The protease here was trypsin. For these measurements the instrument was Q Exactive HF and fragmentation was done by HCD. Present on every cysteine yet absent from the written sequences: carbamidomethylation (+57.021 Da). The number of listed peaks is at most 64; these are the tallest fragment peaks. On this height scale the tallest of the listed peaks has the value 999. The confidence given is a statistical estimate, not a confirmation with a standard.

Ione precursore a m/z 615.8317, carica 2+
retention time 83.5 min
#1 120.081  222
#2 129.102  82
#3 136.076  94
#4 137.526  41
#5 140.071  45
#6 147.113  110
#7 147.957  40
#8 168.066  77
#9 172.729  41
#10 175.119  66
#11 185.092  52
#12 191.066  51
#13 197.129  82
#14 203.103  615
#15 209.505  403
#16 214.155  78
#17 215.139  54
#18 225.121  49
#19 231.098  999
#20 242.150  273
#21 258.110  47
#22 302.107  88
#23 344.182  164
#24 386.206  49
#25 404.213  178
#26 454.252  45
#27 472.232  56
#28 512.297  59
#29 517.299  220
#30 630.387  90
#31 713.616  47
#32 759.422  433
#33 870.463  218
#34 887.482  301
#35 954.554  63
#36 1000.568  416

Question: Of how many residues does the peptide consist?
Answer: Peptide length = 10 residues.

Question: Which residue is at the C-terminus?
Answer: K = lysine.

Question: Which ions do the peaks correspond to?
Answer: {"y1": 147.113, "y3": 404.213, "y4": 517.299, "y5": 630.387, "y6": 759.422, "y7": 887.482, "y8": 1000.568, "b2": 231.098, "b3": 344.182, "y1-H2O": 129.102, "y3-H2O": 386.206, "y7-NH3": 870.463, "a2": 203.103, "int. LQ-CO": 214.155, "int. LQ": 242.150, "int. QE": 258.110}

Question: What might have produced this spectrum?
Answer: TELQELLQEK
Certainty: near certain
Alternative assignments: none in contention

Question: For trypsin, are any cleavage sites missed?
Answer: It has none.